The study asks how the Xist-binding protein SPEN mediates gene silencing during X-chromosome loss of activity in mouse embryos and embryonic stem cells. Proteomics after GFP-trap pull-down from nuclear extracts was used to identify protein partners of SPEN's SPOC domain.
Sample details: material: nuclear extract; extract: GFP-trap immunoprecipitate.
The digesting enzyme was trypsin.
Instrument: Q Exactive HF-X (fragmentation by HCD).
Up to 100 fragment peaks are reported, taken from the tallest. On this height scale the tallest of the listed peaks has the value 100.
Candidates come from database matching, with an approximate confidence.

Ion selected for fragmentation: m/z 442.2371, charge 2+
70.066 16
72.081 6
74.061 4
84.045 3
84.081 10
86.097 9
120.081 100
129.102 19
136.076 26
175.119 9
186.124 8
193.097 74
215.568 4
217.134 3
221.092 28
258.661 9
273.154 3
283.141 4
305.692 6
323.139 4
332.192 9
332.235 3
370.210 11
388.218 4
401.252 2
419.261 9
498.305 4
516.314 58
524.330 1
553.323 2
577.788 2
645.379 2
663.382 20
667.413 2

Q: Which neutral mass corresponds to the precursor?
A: Using (m/z − 1.00728) × 2, the mass is 882.460 Da.

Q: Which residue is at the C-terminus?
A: K, lysine.

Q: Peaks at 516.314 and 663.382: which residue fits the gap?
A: gap=147.068; residue=phenylalanine (F); residue mass=147.068

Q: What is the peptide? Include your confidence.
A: GYFPSGKK, 98%

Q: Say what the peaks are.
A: 120.081 (imm. F), 193.097 (a2), 516.314 (y5), 221.092 (b2), 136.076 (imm. Y), 663.382 (y6), 129.102 (y1-18), 70.066 (imm. P), 370.210 (internal-PSGK), 84.081 (imm. K-17), 419.261 (y4), 258.661 (y5^2), 332.192 (y6^2), 186.124 (internal-GK), 498.305 (y5-18), 273.154 (internal-SGK), 401.252 (y4-18)

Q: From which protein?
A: Transcription factor 20 (Tcf20, Q9EPQ8), residues 1560 to 1567.

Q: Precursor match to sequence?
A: Error in ppm: -0.3 (calculated m/z 442.2373).

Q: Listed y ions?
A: y4, y5 and y6.